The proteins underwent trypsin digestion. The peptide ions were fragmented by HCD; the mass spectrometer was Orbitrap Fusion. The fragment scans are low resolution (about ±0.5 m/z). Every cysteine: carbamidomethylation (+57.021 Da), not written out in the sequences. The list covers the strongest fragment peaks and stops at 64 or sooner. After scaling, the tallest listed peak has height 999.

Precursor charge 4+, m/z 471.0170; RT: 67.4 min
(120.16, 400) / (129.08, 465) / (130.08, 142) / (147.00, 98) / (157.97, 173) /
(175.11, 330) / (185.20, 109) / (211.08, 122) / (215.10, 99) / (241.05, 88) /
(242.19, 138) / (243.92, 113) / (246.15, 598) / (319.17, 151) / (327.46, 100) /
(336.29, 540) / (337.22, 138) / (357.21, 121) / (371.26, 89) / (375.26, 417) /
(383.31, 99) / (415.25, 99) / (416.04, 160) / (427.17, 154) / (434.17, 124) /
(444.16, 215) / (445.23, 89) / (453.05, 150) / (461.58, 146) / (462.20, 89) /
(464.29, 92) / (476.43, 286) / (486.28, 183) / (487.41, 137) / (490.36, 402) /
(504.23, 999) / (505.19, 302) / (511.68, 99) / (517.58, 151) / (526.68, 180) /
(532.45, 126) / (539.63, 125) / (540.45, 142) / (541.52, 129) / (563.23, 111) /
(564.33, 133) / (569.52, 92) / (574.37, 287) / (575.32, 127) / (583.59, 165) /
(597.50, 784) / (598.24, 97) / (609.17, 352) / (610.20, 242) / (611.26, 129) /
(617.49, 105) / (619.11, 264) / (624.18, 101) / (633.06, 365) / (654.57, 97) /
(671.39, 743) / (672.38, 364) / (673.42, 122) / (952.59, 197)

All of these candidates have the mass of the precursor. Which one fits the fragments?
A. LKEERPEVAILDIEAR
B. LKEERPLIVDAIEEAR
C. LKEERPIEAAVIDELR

(B)

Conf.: high
Matched peaks: 175.11 (y1) | 242.19 (b2) | 246.15 (y2) | 357.21 (y3-H2O) | 371.26 (b3) | 375.26 (y3) | 486.28 (y4-H2O) | 490.36 (b8^2) | 504.23 (y4) | 505.19 (y4 13C) | 597.50 (b10^2) | 617.49 (y5) | 633.06 (b11^2)